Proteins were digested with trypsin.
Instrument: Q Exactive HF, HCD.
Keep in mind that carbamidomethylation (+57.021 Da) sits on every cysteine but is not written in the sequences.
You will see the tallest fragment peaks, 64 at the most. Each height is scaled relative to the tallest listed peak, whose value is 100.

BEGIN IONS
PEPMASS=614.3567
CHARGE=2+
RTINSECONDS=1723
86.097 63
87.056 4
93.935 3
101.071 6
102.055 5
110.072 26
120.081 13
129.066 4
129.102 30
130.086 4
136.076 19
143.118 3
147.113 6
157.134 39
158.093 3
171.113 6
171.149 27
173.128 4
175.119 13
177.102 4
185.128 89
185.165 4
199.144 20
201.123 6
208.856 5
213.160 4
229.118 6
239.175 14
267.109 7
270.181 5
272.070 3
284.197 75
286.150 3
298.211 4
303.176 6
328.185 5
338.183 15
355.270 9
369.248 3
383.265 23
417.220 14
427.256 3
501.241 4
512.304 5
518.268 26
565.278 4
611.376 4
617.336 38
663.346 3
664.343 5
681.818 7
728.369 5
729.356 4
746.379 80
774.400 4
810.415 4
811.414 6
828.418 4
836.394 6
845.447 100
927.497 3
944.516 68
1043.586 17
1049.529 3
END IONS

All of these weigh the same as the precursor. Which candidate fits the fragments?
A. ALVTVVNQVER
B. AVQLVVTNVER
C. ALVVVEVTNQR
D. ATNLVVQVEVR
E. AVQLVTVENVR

Select C (ALVVVEVTNQR).

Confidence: confident
Fragment matches:
Imm-L/I: 86.097
Imm-N: 87.056
Imm-Q: 101.071
Imm-E: 102.055
a2: 157.134
y1-NH3: 158.093
VV-CO internal: 171.149
VT-CO internal: 173.128
y1: 175.119
b2: 185.128
LV-CO internal: 185.165
VV internal: 199.144
VT internal: 201.123
LV internal: 213.160
VE internal: 229.118
b3: 284.197
y2-NH3: 286.150
VVV internal: 298.211
y2: 303.176
VVE internal: 328.185
a4: 355.270
b4: 383.265
y3: 417.220
VVVE internal: 427.256
y4-NH3: 501.241
y4: 518.268
b6: 611.376
y5: 617.336
y6-H2O: 728.369
y6-NH3: 729.356
y6: 746.379
y7-NH3: 828.418
y7: 845.447
y8-NH3: 927.497
y8: 944.516
y9: 1043.586